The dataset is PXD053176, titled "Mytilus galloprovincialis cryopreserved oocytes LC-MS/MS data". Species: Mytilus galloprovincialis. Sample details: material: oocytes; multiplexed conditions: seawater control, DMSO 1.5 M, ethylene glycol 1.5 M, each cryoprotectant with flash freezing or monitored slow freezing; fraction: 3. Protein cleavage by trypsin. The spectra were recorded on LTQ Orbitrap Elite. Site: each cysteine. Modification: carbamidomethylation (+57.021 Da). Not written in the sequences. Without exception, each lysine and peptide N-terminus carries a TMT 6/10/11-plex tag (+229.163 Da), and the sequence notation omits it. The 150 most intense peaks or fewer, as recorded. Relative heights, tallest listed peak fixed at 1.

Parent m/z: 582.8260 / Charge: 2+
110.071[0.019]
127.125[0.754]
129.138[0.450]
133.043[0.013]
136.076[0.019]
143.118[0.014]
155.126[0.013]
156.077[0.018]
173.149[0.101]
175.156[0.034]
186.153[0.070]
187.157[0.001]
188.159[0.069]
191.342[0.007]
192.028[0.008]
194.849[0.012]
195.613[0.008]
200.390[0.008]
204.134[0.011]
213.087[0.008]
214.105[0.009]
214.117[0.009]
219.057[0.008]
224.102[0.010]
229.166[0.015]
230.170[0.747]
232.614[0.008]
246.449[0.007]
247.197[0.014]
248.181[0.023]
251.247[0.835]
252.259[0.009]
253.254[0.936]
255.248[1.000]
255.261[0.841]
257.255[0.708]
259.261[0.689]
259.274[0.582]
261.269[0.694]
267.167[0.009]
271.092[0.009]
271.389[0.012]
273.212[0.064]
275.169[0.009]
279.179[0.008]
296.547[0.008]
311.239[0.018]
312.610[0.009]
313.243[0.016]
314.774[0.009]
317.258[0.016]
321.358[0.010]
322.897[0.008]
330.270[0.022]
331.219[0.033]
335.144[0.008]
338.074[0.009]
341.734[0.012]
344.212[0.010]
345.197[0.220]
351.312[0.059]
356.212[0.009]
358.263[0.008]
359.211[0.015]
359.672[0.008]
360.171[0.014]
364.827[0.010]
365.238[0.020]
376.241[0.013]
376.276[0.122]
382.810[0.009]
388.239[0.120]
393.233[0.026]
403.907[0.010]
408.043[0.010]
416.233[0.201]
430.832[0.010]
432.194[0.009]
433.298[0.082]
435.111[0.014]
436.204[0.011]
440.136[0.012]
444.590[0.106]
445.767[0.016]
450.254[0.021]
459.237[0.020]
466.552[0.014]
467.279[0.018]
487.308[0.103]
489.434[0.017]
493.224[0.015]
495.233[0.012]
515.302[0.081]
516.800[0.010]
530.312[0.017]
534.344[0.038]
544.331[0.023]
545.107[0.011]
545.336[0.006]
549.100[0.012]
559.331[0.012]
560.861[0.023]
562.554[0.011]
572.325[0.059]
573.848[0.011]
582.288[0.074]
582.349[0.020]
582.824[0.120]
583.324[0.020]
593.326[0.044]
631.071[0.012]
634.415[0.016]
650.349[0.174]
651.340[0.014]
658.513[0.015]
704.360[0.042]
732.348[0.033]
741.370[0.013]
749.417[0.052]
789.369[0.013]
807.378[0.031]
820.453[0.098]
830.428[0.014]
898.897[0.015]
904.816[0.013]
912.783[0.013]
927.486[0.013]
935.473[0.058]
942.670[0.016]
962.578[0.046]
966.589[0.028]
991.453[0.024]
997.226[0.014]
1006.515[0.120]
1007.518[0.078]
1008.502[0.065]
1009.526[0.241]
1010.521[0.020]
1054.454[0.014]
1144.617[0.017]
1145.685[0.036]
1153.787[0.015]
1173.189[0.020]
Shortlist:
1. DAVGCGK (confidence 0.90)
Mods: only the fixed ones
Molecular formula: C43[13C]8H87N11[15N]2O15S
Calculated monoisotopic mass: 1163.6374 Da
Precursor error: +0.0 ppm
Intensity explained: 29%
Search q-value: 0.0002
Protein: Calnexin (MGAL_10B072032, A0A8B6F1Q0)
Taxon: Mytilus galloprovincialis
Residues whose order the peaks leave open: none
Peak labels:
m/z 127.125: tag reporter
m/z 230.170: cleaved tag
m/z 129.138: tag reporter
m/z 345.197: b(1)
m/z 416.233: b(2)
m/z 650.349: y(4)
m/z 376.276: y(1)
m/z 388.239: a(2)
m/z 582.824: prec++
m/z 487.308: a(3)
m/z 820.453: y(6)
m/z 433.298: y(2)
m/z 515.302: b(3)
m/z 572.325: b(4)
m/z 749.417: y(5)
m/z 593.326: y(3)
m/z 704.360: a(5)
m/z 732.348: b(5)
m/z 544.331: a(4)
m/z 583.324: prec++ isotope
m/z 133.043: immonium C(cam)
m/z 789.369: b(6)
m/z 358.263: y(1)-H2O
m/z 545.336: a(4) isotope